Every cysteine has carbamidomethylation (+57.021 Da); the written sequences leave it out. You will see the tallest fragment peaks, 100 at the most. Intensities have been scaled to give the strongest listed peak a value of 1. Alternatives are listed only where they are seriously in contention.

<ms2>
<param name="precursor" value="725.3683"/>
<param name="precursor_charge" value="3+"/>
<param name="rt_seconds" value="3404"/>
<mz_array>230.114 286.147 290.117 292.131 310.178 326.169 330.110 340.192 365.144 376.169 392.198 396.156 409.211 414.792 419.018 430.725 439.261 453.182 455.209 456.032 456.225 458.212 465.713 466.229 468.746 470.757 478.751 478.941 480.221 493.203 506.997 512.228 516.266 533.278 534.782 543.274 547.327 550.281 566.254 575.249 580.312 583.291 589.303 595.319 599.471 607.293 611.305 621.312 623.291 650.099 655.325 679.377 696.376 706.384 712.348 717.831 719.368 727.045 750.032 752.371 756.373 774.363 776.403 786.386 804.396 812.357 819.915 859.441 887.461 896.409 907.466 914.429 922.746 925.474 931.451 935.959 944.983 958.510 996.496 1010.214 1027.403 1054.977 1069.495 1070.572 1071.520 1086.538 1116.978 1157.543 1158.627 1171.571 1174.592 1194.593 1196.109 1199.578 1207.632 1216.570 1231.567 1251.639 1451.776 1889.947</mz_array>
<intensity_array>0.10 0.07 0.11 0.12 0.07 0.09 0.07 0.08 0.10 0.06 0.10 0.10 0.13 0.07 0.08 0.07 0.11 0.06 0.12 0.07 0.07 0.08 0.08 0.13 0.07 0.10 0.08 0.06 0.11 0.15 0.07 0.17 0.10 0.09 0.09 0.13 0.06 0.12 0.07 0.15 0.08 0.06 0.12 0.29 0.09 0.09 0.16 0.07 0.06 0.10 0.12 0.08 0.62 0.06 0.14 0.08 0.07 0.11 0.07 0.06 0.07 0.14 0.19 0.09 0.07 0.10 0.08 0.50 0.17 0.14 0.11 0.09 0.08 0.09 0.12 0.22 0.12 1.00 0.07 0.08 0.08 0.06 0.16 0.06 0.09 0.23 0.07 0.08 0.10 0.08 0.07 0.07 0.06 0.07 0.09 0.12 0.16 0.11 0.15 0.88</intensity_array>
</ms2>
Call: GVEPDLLSNYQVYTGMIFK
Assignment confidence: 90%
Alternative assignments: n/a
Calculated mass: 2173.0765 Da | Error: +3.0 ppm | Explained intensity: 27% | Backbone bonds with an ion: 6 of 18 | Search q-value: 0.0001 | Neutral mass: 2173.083 Da | Residues the ladder does not order: G1-E3, P4-L6, L7-N9, Y10-Q11, T14-K19
Matched peaks:
696.376: y6
859.441: y7
958.510: y8
944.983: y16^2
611.305: b6
925.474: b9
470.757: y8-18^2
534.782: y9-18^2
706.384: b7-18
719.368: prec-18^3
290.117: internal TGM
326.169: internal VEP
365.144: internal SNY
392.198: internal MIF
453.182: internal YTGM
493.203: internal SNYQ

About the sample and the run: The sample was taken from Flavobacterium johnsoniae. Enzyme used for proteolysis: trypsin. Spectrometer: timsTOF Pro.